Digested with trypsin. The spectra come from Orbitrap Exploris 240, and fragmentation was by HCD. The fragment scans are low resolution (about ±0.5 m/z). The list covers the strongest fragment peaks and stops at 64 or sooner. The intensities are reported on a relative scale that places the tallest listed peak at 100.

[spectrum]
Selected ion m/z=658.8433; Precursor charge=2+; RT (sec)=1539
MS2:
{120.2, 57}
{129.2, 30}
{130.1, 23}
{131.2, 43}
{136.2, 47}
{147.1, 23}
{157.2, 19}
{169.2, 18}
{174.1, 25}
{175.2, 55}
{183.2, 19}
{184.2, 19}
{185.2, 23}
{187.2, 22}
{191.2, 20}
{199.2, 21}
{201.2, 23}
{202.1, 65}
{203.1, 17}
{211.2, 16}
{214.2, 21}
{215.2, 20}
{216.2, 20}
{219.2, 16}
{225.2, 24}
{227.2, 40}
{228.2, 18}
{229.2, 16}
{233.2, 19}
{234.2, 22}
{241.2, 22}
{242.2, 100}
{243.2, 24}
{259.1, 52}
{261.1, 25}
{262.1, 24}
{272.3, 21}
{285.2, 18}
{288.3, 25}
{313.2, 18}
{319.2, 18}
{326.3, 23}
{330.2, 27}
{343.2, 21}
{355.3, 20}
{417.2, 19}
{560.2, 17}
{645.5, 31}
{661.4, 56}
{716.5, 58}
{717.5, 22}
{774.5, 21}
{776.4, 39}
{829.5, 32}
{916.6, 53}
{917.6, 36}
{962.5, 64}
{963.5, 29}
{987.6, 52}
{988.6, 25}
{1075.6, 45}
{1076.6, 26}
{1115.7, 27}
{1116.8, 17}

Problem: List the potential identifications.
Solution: NSGAASLAVEELR - confident

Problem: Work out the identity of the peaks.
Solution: y1 175.2, y2 288.3, y3 417.2, y5 645.5, y6 716.5, y7 829.5, y8 916.6, y9 987.6, y11 1115.7, b2 202.1, b3 259.1, b4 330.2, y1-H2O 157.2, b2-NH3 185.2, b3-H2O 241.2, b3-NH3 242.2, b4-NH3 313.2, a2 174.1, y6 iso1 717.5, y8 iso1 917.6, y9 iso1 988.6, y11 iso1 1116.8